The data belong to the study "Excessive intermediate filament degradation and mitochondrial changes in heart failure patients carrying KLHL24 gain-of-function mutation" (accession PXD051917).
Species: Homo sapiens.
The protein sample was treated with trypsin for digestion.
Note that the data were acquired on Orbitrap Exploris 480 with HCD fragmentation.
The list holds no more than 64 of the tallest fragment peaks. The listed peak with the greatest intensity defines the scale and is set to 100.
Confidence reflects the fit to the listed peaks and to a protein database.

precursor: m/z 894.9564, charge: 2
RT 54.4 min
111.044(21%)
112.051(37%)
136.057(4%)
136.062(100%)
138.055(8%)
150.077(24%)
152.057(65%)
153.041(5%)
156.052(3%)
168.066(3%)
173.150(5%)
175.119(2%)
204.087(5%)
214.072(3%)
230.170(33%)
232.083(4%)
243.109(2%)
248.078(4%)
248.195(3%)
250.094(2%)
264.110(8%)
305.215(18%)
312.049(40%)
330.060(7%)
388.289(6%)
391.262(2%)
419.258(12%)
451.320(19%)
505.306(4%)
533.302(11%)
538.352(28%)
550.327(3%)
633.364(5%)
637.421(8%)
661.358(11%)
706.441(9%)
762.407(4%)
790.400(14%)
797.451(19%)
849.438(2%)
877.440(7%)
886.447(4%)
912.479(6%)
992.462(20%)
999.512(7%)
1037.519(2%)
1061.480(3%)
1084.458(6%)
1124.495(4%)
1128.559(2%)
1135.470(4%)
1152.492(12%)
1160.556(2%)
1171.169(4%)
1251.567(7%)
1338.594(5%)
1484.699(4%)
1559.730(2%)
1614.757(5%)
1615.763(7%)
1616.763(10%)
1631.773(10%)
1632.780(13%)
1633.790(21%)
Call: [TMTpro]-NNQESDC[Carbamidomethyl]VSK[TMTpro], 99%
PTMs: a TMTpro tag on the N-terminus, carbamidomethylation on C7 and a TMTpro tag on K10
Monoisotopic mass: 1787.8969 Da
Mass error: +0.7 ppm
Intensity explained: 32%
Cleavages seen: 9 of 9
From protein: Glycerol-3-phosphate phosphatase (PGP, A6NDG6)
Protein positions: 291-300
Taxon: Homo sapiens
Observed mass: 1787.898 Da
Order not shown by the fragments: none
Annotation: 538.352 y2; 992.462 b6; 797.451 y4; 451.320 y1; 305.215 intact tag; 790.400 b4; 419.258 b1; 1152.492 b7; 661.358 b3; 533.302 b2; 637.421 y3; 877.440 b5; 999.512 y6; 1251.567 b8; 912.479 y5; 633.364 a3; 1338.594 b9; 1135.470 b7-NH3; 1124.495 a7; 886.447 p-NH3++; 505.306 a2; 762.407 a4; 391.262 a1; 849.438 a5; 1128.559 y7